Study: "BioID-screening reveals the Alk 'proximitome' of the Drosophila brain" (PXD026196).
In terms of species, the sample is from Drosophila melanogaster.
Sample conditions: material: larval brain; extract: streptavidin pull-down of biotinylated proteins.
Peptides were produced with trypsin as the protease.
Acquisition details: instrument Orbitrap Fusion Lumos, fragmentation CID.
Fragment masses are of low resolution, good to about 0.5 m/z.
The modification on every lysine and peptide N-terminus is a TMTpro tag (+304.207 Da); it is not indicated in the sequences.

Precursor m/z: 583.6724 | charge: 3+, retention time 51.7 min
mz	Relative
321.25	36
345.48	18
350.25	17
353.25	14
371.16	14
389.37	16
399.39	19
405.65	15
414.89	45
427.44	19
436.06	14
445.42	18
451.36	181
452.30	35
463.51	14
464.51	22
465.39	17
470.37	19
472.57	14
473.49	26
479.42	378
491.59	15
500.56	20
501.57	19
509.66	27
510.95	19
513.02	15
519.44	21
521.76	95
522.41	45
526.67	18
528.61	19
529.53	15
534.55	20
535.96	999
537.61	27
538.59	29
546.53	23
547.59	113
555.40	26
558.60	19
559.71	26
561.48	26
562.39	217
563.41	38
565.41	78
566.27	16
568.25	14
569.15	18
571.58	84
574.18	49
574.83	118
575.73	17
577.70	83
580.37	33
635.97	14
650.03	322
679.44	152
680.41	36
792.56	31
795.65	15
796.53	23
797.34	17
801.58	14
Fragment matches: 451.36 (y(1)+ +K) | 580.37 (y(2)+ +E) | 679.44 (y(3)+ +V) | 792.56 (y(4)+ +L) | 414.89 (b(5)++) | 479.42 (b(6)++ +E) | 535.96 (b(7)++ +L) | 650.03 (b(9)++ +VE) | 562.39 (y(2)-H2O+) | 577.70 (precursor-H2O+++) | 452.30 (y(1)+ 13C) | 680.41 (y(3)+ 13C)
Candidate: VHASEELVEK
How sure: 0.98
Next best: -
Modifications: only the fixed ones
Formula: C65[13C]14H131N15[15N]4O24
Calculated mass: 1747.9965 Da
Intensity explained: 63%
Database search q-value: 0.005
Source protein: General odorant-binding protein 99b (Obp99b, Q9VAI6)
Location: 44-53
Species: Drosophila melanogaster
Stretches of unproven order: V1-E5